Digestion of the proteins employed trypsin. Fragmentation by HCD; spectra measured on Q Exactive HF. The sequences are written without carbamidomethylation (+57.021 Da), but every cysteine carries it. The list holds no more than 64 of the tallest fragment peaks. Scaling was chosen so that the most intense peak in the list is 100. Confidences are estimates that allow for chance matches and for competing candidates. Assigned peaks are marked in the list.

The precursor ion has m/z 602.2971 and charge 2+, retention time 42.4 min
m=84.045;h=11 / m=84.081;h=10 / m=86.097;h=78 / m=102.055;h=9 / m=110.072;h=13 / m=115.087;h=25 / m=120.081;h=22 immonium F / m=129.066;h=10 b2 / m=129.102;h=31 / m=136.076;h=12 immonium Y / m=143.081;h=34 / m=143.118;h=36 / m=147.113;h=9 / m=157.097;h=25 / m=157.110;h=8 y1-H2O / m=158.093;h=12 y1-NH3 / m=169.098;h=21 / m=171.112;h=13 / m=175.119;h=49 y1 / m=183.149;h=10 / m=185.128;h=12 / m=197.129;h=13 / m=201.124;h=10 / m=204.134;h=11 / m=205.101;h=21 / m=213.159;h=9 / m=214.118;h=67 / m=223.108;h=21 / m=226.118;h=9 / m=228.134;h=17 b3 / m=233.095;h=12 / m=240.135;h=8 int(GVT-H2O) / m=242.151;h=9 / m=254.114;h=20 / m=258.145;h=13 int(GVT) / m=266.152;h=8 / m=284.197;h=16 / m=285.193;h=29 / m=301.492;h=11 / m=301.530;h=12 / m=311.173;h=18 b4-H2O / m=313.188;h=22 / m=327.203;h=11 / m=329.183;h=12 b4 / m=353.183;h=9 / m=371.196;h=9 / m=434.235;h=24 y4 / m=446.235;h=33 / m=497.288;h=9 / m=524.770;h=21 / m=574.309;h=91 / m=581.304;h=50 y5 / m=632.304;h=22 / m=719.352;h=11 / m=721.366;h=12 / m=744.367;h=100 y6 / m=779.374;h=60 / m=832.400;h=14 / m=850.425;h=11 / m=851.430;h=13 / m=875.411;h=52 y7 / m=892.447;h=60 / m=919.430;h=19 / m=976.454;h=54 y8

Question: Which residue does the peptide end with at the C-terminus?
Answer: Arginine (R)

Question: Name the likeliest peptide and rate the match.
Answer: AGVTMYFTGTR, very strong

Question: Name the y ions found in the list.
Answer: y1, y4, y5, y6, y7 and y8.

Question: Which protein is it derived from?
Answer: Bifunctional purine biosynthesis protein PurH (purH, A0ABY6IB58), residues 507 to 517.

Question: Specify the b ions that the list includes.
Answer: b2, b3 and b4.